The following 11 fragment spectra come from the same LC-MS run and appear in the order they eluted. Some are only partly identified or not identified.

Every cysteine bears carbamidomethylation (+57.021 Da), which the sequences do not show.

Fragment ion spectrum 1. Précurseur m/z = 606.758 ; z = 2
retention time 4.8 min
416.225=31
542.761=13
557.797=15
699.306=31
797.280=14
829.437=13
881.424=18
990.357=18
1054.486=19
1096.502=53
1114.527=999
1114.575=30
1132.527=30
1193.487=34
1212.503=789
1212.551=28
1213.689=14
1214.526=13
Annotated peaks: y4 (416.225) | b6-H3PO4 (699.306) | b6 (797.280) | y7 (829.437) | precursor (1212.503)
Best candidate: S(ph)ESQERPGSR, 0.40; alternatively SES(ph)QERPGSR, 0.20

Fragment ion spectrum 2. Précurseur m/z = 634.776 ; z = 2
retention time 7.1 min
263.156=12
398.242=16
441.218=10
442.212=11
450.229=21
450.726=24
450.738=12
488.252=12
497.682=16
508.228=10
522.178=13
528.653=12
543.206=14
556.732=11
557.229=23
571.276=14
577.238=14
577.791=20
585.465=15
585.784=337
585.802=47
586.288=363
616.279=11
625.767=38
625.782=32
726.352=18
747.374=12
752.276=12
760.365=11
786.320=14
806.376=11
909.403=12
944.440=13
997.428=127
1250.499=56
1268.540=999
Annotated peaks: y8-H3PO4++ (450.229) | y9++ (556.732) | precursor-H3PO4++ (585.784) | precursor-H3PO4++ isotope (586.288) | precursor-H2O++ (625.767) | b7 (726.352) | y6 (786.320) | b9-H3PO4 (909.403) | y8 (997.428) | precursor (1268.540)
Best candidate: GVDPNSRNS(ph)SR, 0.65; alternatively GVDPNSRNSS(ph)R, 0.30

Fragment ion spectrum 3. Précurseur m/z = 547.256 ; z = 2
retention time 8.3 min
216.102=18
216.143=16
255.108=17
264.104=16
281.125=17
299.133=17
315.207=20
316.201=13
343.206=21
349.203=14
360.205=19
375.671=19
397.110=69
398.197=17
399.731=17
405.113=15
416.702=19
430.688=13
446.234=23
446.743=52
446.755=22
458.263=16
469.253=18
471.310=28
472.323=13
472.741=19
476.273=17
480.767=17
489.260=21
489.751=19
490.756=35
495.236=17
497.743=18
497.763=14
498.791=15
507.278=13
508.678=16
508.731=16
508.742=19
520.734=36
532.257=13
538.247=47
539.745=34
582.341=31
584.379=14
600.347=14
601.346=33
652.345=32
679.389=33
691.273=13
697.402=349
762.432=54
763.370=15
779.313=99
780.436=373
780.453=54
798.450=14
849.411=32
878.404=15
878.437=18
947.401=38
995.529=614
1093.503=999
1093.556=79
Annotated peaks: b3-H3PO4 (299.133) | y3 (315.207) | y6++ (349.203) | b3 (397.110) | y7++ (399.731) | y4 (471.310) | precursor-H2O++ (538.247) | y5-H2O (582.341) | y5 (600.347) | y6-H2O (679.389) | y6 (697.402) | b6 (779.313) | y7-H2O (780.436) | y7 (798.450) | b8-H3PO4 (849.411) | b8 (947.401) | precursor (1093.503)
Best candidate: S(ph)QTPERPAK, 0.75; alternatively SQT(ph)PERPAK, 0.25

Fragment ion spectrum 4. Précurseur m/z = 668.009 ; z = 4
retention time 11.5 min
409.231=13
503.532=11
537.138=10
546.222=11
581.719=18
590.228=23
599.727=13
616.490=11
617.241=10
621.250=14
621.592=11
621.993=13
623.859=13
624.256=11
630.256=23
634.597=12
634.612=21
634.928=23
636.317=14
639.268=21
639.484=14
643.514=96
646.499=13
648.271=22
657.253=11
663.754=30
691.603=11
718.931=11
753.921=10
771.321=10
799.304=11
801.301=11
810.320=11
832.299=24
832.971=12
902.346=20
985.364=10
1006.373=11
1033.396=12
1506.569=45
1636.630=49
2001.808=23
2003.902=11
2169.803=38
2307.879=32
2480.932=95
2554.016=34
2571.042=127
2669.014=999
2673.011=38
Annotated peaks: y3 (409.231) | b11++ (581.719) | precursor-H3PO4++++ (643.514) | precursor-NH3++++ (663.754) | b21+++ (832.299) | b9 (902.346) | y15++ (1006.373) | b10 (1033.396) | y12 (1636.630) | y17 (2169.803) | y20 (2480.932) | precursor (2669.014)
Best candidate: STSSHGTDEMESSSY(ph)RDRS(ph)PHR, 0.20; alternatively STSSHGTDEMES(ph)SSYRDRS(ph)PHR, 0.15; alternatively STSSHGTDEMESS(ph)SYRDRS(ph)PHR, 0.10; alternatively STSSHGTDEMESSS(ph)YRDRS(ph)PHR, 0.10

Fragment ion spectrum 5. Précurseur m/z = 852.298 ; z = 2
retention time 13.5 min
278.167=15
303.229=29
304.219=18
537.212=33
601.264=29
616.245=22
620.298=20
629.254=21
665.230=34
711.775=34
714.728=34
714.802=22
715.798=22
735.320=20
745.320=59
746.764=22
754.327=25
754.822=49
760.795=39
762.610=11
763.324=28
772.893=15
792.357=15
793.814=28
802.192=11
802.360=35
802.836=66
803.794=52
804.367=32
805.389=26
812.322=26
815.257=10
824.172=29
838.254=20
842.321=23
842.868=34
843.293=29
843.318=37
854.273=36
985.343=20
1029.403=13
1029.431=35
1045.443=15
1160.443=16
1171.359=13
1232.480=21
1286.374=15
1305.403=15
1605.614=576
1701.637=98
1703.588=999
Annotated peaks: y5 (620.298) | y12-H3PO4++ (665.230) | y6 (735.320) | y13-H3PO4++ (746.764) | y7 (792.357) | precursor-H2O++ (843.293) | b11 (1286.374) | precursor (1703.588)
Best candidate: LYADS(ph)DS(ph)GDDSDKR, 0.60; alternatively LY(ph)ADS(ph)DSGDDSDKR, 0.15; alternatively LY(ph)ADSDS(ph)GDDSDKR, 0.10

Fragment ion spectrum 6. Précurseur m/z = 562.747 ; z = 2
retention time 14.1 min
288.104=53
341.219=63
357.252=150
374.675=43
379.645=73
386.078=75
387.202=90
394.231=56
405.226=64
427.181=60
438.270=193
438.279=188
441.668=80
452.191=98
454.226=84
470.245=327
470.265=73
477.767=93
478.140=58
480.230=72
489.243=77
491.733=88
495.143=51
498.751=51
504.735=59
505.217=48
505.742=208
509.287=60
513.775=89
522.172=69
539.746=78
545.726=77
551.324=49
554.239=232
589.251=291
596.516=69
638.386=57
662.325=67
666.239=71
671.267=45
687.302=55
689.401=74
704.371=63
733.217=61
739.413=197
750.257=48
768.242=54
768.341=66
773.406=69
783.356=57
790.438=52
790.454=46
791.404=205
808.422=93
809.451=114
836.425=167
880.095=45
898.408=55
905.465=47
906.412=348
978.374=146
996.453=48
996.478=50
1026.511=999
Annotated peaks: b3-H3PO4 (288.104) | y3 (357.252) | b3 (386.078) | internal-GHPI (405.226) | y9-H3PO4++ (470.245) | y5 (551.324) | precursor-NH3++ (554.239) | y7 (739.413) | b7 (768.242) | y8-H3PO4 (808.422) | y8 (906.412) | b9 (978.374)
Best candidate: SMS(ph)TSGHPIK, 0.98

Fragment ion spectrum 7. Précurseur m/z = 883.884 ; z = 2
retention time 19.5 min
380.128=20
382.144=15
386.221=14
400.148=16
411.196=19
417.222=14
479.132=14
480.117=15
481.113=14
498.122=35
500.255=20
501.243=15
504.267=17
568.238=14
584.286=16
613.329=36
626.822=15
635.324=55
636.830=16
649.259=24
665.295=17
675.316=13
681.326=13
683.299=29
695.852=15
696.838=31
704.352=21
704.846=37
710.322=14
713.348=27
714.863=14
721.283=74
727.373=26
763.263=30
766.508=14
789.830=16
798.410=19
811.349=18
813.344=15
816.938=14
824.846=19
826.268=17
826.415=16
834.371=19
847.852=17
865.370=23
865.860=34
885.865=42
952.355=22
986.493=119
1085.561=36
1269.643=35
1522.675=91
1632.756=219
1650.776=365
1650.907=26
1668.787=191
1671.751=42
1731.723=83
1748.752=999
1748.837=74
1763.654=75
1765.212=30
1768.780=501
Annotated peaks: b4-H3PO4 (400.148) | b4-H2O (480.117) | b4 (498.122) | y5 (613.329) | y12++ (635.324) | b7-H3PO4 (683.299) | y14-H3PO4++ (713.348) | y6 (727.373) | b7-H2O (763.263) | y7 (798.410) | y9 (986.493) | y10 (1085.561) | y12 (1269.643) | b15-H3PO4 (1522.675)
Best candidate: ENSS(ph)PSVTSANLDHTK, 0.90

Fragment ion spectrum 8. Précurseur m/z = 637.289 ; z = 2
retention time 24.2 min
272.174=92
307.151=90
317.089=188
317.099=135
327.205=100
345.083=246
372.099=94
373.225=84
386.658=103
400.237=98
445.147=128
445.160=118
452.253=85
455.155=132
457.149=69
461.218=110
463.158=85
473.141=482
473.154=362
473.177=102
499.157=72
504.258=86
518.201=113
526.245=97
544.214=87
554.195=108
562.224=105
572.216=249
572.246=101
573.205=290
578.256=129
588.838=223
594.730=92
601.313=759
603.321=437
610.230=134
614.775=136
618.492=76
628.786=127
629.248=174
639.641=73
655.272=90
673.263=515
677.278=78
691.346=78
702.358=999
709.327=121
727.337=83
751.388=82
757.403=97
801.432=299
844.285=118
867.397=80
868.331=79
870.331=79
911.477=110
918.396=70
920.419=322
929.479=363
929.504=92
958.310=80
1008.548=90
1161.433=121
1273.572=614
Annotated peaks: y2 (272.174) | a2 (317.089) | b2 (345.083) | y3 (373.225) | a3 (445.147) | b3 (473.141) | y4 (504.258) | a4 (544.214) | b4-H2O (554.195) | b4 (572.216) | y9-NH3++ (578.256) | y5 (601.313) | b5 (673.263) | y6 (702.358) | y7 (801.432) | y8-H2O (911.477) | y8 (929.479) | precursor (1273.572)
Best candidate: TY(ph)QVTPMTPR, 0.99

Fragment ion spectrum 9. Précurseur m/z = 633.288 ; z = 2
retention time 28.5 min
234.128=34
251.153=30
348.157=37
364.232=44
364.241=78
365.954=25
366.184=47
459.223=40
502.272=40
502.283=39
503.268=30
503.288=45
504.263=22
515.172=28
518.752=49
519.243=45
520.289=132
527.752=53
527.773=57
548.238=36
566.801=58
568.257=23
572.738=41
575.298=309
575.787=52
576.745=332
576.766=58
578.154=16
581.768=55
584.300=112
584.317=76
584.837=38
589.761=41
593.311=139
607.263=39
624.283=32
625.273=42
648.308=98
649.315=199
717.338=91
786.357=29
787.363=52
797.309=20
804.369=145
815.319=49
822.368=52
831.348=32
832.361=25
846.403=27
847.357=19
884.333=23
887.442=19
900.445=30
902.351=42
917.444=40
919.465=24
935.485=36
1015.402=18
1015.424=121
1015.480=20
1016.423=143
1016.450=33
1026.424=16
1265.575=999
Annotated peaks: b2 (251.153) | b3 (364.232) | y8-H3PO4++ (459.223) | b5-H3PO4 (520.289) | y9-H3PO4++ (527.752) | y9++ (576.745) | precursor-H3PO4++ (584.300) | precursor-H2O++ (624.283) | y5 (648.308) | y6-H3PO4 (717.338) | y6-H2O (797.309) | y7-H3PO4 (804.369) | y6 (815.319) | b8-H3PO4 (846.403) | y7-H2O (884.333) | y7 (902.351) | y8-H3PO4 (917.444) | y8 (1015.424) | y8 isotope (1016.423) | precursor (1265.575)
Best candidate: LHLSS(ph)PDNFR, 0.98

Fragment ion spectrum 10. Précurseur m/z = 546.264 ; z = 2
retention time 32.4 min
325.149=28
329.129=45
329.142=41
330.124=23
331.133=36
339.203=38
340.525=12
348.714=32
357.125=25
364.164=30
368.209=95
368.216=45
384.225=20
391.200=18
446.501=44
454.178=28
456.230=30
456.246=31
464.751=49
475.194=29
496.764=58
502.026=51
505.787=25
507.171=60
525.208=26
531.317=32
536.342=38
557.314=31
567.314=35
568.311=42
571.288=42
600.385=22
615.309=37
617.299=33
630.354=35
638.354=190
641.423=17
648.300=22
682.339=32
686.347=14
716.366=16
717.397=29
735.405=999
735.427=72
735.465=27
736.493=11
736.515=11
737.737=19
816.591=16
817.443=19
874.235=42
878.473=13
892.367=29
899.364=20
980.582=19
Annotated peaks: a2 (329.129) | internal-PALG (339.203) | b2 (357.125) | y7++ (368.209) | b3 (454.178) | b4 (525.208) | y5 (567.314) | y6 (638.354) | y7-H2O (717.397) | y7 (735.405)
Best candidate: Y(ph)LPALGYSK, 0.90

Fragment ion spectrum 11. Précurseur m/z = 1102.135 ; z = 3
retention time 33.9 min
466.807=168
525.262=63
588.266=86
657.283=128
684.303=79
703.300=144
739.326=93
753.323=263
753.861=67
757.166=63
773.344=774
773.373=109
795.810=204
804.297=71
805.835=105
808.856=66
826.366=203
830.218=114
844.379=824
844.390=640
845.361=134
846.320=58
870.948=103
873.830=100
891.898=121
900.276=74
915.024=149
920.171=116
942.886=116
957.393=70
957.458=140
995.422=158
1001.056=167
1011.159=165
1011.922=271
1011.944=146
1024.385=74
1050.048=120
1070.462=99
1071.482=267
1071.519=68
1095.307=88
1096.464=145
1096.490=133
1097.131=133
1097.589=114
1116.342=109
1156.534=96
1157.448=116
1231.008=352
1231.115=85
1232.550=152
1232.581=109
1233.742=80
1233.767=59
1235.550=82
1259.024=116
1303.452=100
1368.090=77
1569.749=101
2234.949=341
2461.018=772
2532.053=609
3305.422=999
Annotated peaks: b6-H2O (684.303) | y10++ (753.323) | b7 (773.344) | b8-H2O (826.366) | b8 (844.379) | y15++ (1011.922) | b10 (1070.462) | precursor-NH3+++ (1096.464) | y19++ (1231.008) | y17 (2234.949) | y19 (2461.018) | y20 (2532.053)
Best candidate: STEQQQAAPEPDPSTMTPQEQQQY(ph)WYR, 0.30; alternatively STEQQQAAPEPDPSTMTPQEQQQYWY(ph)R, 0.20; alternatively STEQQQAAPEPDPSTMT(ph)PQEQQQYWYR, 0.05

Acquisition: The material is from Homo sapiens. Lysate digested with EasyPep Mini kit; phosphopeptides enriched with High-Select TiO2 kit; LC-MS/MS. Experimental condition: strain: HEK293T; material: cell lysate; extract: TiO2 phosphopeptide enrichment. Digestion protease: trypsin.